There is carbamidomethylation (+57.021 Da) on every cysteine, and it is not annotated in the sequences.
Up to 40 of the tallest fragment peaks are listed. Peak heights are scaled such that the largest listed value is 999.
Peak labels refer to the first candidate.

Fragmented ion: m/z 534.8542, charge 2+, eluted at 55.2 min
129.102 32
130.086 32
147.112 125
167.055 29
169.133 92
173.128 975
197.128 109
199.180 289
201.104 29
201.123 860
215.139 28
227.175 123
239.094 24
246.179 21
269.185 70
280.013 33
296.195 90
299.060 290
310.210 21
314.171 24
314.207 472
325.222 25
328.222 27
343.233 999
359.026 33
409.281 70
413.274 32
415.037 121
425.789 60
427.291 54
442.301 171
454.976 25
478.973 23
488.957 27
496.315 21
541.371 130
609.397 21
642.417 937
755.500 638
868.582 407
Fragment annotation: 147.112 (y1), 246.179 (y2), 343.233 (y3), 442.301 (y4), 541.371 (y5), 642.417 (y6), 755.500 (y7), 868.582 (y8), 201.123 (b2), 314.207 (b3), 427.291 (b4), 129.102 (y1-H2O), 130.086 (y1-NH3), 325.222 (y3-H2O), 425.789 (y8-H2O^2), 296.195 (b3-H2O), 409.281 (b4-H2O), 609.397 (b6-H2O), 173.128 (a2), 169.133 (internal-VP-CO), 197.128 (internal-VP), 199.180 (internal-LL-CO), 215.139 (internal-IT), 227.175 (internal-LL), 310.210 (internal-LIT-H2O), 328.222 (internal-LIT), 413.274 (internal-ITVV)
First choice: SLLITVVPVK
Certainty: 0.99
Chemical formula: C51H93N11O13; Calculated mass: 1067.6954 Da; Mass error: -1.5 ppm; Protein match: Nexilin (NEXN, Q0ZGT2); Position in protein: 168-177; Measured neutral mass: 1067.694 Da; Stretches of unproven order: S1-L2

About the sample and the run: Biological source: Homo sapiens. Tandem mass spectra were obtained by HCD.